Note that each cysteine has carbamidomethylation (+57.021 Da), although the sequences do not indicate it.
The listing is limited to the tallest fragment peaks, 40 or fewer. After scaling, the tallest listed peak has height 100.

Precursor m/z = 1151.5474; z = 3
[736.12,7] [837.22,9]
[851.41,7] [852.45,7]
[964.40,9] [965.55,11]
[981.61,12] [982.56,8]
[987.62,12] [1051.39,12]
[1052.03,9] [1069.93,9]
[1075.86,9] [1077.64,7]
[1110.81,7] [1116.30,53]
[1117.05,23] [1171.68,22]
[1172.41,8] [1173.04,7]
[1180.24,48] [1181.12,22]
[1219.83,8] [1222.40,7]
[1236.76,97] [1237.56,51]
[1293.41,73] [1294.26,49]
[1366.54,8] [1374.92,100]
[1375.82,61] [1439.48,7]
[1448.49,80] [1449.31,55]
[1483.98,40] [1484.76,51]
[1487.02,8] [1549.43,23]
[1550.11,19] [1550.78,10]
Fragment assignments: 736.12 = y12++; 837.22 = y14++; 987.62 = y17++; 1051.39 = y18++; 1116.30 = y19++; 1180.24 = y20++; 1236.76 = y21++; 1293.41 = y22++; 1374.92 = y23++; 1448.49 = y24++; 1483.98 = y25++; 1549.43 = y26++; 1075.86 = y27+++; 981.61 = b8+; 1222.40 = b10+; 851.41 = b7-NH3+; 964.40 = b8-NH3+; 1077.64 = b9-NH3+; 982.56 = b8+ isotope
Peptide matches: {"INQMAFYILQEQETAMAAEKDNTMYTEIR": 0.90}
Modifications: none | Share of listed intensity explained: 58% | Order not fixed by the main ion series: I1-N2, E13-A15, M16-A17, A18-R29

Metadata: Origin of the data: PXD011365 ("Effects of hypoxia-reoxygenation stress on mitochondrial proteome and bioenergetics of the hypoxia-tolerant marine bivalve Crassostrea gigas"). Sampled organism(s): Magallana gigas. Digestion enzyme: trypsin. Expect fragment mass errors of up to 0.5 m/z.